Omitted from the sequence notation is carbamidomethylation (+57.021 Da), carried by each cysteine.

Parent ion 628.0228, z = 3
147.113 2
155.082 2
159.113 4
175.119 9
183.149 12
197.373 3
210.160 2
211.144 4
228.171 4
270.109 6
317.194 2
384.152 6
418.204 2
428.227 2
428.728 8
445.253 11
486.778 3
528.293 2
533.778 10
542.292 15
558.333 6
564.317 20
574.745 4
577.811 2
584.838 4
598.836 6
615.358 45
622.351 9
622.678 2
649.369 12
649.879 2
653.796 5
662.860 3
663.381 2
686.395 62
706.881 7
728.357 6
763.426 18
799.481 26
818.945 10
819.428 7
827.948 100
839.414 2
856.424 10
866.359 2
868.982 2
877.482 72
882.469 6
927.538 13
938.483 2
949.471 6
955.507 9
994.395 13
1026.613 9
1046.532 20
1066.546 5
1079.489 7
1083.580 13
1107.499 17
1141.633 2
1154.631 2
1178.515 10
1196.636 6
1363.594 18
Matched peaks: 175.12 = y1; 210.16 = b2-H2O; 211.14 = b2-NH3; 228.17 = b2; 317.19 = y3; 428.23 = y4-NH3; 428.73 = b7(2+); 445.25 = y4; 533.78 = b9-NH3(2+); 542.29 = b9(2+); 558.33 = y5; 598.84 = b10(2+); 615.36 = y6; 622.35 = precursor-NH3(3+); 649.37 = y12(2+); 662.86 = b12(2+); 686.40 = y7; 706.88 = y13(2+); 763.43 = y14(2+); 799.48 = y8; 818.95 = b15(2+); 819.43 = y15-NH3(2+); 827.95 = y15(2+); 877.48 = y16(2+); 927.54 = y9; 938.48 = b8-NH3; 1026.61 = y10; 1066.55 = b9-NH3; 1083.58 = b9; 1141.63 = y11
First choice: KVELDRDVQIAGIQAAR [0.99]
PTMs: none; Elemental formula: C80H140N26O26; Intensity explained: 69%; Bonds covered: 16 of 16; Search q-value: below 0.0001; Source protein: Band 7 domain-containing protein (SMACR_07504, A0A8S8ZGI3); Residues: 291-307; Protein's organism: Sordaria macrospora; Neutral mass: 1881.047 Da
Probable co-eluting peptide: SVEM(+15.99)HHEQLAQGVPGDNVGFNVK (4+, m/z 627.80): 147.11 = y1; 564.32 = y5; 663.38 = y6; 949.47 = y9; 1046.53 = y10

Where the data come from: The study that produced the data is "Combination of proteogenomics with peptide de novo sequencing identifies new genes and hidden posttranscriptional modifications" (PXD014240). Sample species: Sordaria macrospora. Mycelium ground in liquid nitrogen, buffer extraction, ethanol precipitation, trypsin or GluC digestion; fractionated peptides on Ultimate 3000 nanoLC with Q Exactive HF, or unfractionated on Orbitrap Fusion Lumos for label-free quantification and PRM; PEAKS searches. Sample conditions: strain: R19027 (wild type); genotype: wild type; genome: PRJNA391581; material: mycelium; time: 7 days; medium: BMM liquid medium; method: trypsin digestion, pH 8. Enzymatic digestion was performed using trypsin.